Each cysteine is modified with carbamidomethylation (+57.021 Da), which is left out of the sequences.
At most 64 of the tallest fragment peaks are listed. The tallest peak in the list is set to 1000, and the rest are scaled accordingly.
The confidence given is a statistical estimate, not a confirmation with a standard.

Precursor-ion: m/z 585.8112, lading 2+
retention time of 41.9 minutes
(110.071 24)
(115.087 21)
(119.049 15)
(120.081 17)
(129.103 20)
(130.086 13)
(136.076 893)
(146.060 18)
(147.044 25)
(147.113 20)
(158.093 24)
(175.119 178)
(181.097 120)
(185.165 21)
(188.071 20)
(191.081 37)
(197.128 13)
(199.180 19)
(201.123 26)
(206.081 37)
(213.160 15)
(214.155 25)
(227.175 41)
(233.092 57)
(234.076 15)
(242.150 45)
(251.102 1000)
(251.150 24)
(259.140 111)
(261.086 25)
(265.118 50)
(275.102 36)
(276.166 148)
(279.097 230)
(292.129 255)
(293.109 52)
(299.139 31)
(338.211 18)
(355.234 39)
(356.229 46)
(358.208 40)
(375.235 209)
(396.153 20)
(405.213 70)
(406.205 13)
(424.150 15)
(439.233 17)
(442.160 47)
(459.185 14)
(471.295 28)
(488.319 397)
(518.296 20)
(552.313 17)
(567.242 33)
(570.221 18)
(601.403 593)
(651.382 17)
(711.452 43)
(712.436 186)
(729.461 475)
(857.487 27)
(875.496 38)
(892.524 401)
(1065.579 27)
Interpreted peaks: 136.076 is imm(Y), 158.093 is y1-NH3, 175.119 is y1, 185.165 is LV-CO internal, 199.180 is LL-CO internal, 201.123 is VT internal, 213.160 is LV internal, 214.155 is QL-CO internal, 227.175 is LL internal, 242.150 is QL internal, 251.102 is a2, 259.140 is y2-NH3, 261.086 is b2-H2O, 276.166 is y2, 279.097 is b2, 292.129 is YQ internal, 355.234 is QLL internal, 356.229 is y6-H2O²⁺, 358.208 is y3-NH3, 375.235 is y3, 405.213 is YQL internal, 424.150 is b3-H2O, 442.160 is b3, 471.295 is y4-NH3, 488.319 is y4, 518.296 is YQLL internal, 570.221 is b4, 601.403 is y5, 711.452 is y6-H2O, 712.436 is y6-NH3, 729.461 is y6, 875.496 is y7-NH3, 892.524 is y7
Peptide: DYYQLLVTR
How sure: very strong, 99%
Modified residues: none
Molecular formula: C54H83N13O16
Monoisotopic mass: 1169.6081 Da
Share of listed intensity explained: 87%
Cleavages seen: 7 of 8

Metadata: Recorded for this sample: run type: standard. The technique used to fragment the peptides was HCD. Source: synthetic peptides.